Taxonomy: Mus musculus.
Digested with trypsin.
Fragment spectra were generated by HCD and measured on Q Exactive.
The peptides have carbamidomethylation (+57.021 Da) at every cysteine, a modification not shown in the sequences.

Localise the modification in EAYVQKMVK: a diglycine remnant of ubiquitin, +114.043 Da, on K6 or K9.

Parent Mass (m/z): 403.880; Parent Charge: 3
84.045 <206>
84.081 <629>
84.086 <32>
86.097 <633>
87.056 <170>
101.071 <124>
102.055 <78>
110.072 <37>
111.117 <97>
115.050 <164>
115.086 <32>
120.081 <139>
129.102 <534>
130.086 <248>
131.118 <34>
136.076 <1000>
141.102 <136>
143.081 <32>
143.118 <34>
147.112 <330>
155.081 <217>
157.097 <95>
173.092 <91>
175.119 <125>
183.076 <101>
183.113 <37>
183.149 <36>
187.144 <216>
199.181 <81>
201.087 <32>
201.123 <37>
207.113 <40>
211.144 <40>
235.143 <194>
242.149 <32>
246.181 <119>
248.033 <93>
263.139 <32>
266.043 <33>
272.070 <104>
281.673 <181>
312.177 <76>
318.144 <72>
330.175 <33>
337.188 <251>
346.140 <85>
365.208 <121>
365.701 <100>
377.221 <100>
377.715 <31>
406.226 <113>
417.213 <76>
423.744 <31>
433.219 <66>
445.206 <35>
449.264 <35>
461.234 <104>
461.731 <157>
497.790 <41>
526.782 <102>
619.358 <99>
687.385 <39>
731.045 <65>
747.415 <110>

Checked against y1 at 147.112, y2 at 246.181 and y3 at 377.221: K6 fits, no fit for K9. The answer is K6, corresponding to EAYVQK[+114.0429]MVK.

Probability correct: 99%
Assignments:
- y1, 147.112
- y2, 246.181
- y3, 377.221
- y4, 619.358
- y5, 747.415
- y6(2+), 423.744
- y7(3+), 337.188
- b2, 201.087
- b6(2+), 417.213
- y1-18, 129.102
- y1-17, 130.086
- y5-17(2+), 365.701
- b2-18, 183.076
- b3-18, 346.140
- b4-18, 445.206
- a1, 102.055
- a2, 173.092
- imm(E-18), 84.045
- imm(K-17), 84.081
- imm(Q), 101.071
- imm(Y), 136.076